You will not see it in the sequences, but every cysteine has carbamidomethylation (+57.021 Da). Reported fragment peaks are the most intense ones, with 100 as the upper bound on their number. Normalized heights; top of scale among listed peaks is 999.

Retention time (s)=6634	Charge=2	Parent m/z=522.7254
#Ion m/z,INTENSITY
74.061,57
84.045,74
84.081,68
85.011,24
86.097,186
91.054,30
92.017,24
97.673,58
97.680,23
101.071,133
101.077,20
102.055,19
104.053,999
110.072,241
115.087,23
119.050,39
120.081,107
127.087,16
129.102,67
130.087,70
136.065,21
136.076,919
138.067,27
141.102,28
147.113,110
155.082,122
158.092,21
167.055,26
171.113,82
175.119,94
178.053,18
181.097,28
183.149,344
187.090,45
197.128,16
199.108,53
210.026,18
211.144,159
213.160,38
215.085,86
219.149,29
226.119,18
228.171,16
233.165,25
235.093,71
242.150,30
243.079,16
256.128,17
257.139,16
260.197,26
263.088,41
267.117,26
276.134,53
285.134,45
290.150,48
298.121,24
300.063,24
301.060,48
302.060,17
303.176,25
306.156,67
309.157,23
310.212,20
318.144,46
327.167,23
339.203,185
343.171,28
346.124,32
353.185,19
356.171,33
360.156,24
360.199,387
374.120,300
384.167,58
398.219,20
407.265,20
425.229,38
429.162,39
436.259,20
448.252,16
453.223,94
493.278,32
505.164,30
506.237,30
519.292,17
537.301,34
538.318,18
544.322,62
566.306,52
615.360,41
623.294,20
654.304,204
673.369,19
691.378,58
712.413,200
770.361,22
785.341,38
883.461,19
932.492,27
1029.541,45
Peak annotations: y1 at 175.119; y3 at 303.176; y4 at 360.199; y6 at 654.304; y7 at 785.341; y1-NH3 at 158.092; y4-NH3 at 343.171; y5-NH3 at 506.237; immonium M at 104.053; immonium Y at 136.076
Candidates:
1. CVMMYGGAR [99%]
Mods: only the fixed ones
Calculated monoisotopic mass: 1043.4351 Da
Mass error: +1.1 ppm
Backbone bonds with an ion: 5 of 8
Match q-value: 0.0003
Source protein: 30s ribosomal protein S17-like protein (LtaPh_3538600, A0A640KTH7)
Protein positions: 22-30
Taxon: Leishmania tarentolae
Neutral mass: 1043.436 Da
Order not shown by the fragments: C1-V2, M4-Y5, G7-A8

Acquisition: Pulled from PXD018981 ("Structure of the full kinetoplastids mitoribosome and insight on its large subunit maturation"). Species in the dataset: Leishmania tarentolae and Trypanosoma cruzi cruzi. Digested with trypsin. Recorded with HCD fragmentation (instrument: Q Exactive).